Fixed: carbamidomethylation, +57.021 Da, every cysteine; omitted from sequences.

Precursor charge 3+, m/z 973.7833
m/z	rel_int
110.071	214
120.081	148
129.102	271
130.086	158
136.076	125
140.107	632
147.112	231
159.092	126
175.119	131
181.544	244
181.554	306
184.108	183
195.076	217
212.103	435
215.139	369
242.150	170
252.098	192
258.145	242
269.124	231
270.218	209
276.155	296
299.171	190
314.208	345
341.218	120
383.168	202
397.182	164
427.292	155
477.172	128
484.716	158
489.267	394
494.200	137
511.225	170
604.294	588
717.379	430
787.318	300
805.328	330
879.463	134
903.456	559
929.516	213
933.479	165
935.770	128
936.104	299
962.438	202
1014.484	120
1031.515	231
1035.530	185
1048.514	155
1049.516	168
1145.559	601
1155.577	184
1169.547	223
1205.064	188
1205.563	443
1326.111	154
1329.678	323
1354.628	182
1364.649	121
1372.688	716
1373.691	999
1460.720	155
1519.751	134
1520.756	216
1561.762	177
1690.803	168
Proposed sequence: NPGNQAAYEHFETMK[Propionyl]NQWIDNVEK
Match confidence: 90%
Mods: propionylation on K15; Backbone bonds with an ion: 18 of 23; Protein match: Vinculin (VCL, P18206); Location: 685-708; Observed mass: 2918.328 Da; Order taken from the database: A7-F11, N21-V22
Interpreted peaks: {"y9": 1145.559, "y5": 604.294, "y7": 903.456, "y19^2 13C": 1205.563, "b2": 212.103, "y6": 717.379, "y4": 489.267, "y10": 1329.678, "b14-NH3^2": 787.318, "y23^3 13C": 936.104, "y2": 276.155, "y1-H2O": 129.102, "y2-H2O": 258.145, "y1": 147.112, "y8": 1031.515, "b3": 269.124, "y18^2": 1169.547, "b2-NH3": 195.076, "immonium H": 110.071, "b4": 383.168, "b3-NH3": 252.098, "internal K[Propionyl]N": 299.171, "y19^2": 1205.064, "a2": 184.108, "y22^2": 1354.628, "y12": 1561.762, "b5": 511.225, "y13": 1690.803, "internal PGNQ": 397.182, "y1-NH3": 130.086, "y11": 1460.720, "y21^2": 1326.111, "immonium F": 120.081, "b5-NH3": 494.200, "y23^3": 935.770, "immonium W": 159.092, "immonium Y": 136.076, "y8-NH3": 1014.484}

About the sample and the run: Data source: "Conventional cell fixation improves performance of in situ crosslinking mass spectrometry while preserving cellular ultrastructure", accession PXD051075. The study covers Escherichia coli and Homo sapiens. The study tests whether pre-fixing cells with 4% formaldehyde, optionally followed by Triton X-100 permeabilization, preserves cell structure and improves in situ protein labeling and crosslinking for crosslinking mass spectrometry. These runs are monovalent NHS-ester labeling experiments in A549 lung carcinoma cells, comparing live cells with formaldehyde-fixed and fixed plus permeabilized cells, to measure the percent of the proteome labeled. Sample details: strain: A549; material: cells; treatment: 4% formaldehyde fixation; dose: 1 mM labeling reagent; time: 30 min labeling; medium: Ham's F-12K with 10% FBS. Cleaved with trypsin. Spectra were recorded on Orbitrap Eclipse using HCD fragmentation.